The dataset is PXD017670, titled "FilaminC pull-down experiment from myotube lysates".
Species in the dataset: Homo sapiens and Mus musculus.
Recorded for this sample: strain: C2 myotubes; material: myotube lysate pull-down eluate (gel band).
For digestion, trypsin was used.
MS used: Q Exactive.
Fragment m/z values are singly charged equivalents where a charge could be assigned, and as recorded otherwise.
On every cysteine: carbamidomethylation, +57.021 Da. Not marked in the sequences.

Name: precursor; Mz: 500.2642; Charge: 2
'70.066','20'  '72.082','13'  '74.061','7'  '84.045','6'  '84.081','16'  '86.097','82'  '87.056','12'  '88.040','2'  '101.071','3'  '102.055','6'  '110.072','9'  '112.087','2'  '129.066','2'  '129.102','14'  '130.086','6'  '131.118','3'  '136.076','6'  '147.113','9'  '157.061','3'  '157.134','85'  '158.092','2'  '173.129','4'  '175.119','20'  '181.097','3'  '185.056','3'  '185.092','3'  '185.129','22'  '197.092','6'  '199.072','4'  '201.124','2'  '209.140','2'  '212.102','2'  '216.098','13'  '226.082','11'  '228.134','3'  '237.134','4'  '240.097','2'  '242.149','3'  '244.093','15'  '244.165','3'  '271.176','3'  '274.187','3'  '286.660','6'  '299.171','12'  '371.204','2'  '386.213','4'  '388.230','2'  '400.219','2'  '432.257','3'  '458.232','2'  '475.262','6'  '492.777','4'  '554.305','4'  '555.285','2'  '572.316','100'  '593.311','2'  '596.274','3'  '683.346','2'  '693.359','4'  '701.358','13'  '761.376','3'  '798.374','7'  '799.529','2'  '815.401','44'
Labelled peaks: y(1) (175.119), y(2) (274.187), y(3) (388.230), y(4) (475.262), y(5) (572.316), y(5) 2+ (286.660), y(6) (701.358), y(7) (815.401), b(2) (185.129), b(3) (299.171), y(1)-NH3 (158.092), y(3)-NH3 (371.204), y(4)-NH3 (458.232), y(5)-H2O (554.305), y(5)-NH3 (555.285), y(6)-H2O (683.346), y(7)-NH3 (798.374), a(2) (157.134), a(3) (271.176), internal PS (185.092), internal NE-CO (216.098), internal NE-H2O (226.082), internal IN (228.134), internal NE (244.093), imm P (70.066), imm V (72.082), imm E-H2O (84.045), imm L/I (86.097), imm N (87.056), imm E (102.055), imm R-NH3 (112.087)
Call: AINEPSNVR
Posterior probability: 99%
Modifications: none
Chemical formula: C41H70N14O15
Share of listed intensity explained: 78%
Bond coverage: 7 of 8
Precursor neutral mass: 998.514 Da
Order not shown by the fragments: A1-I2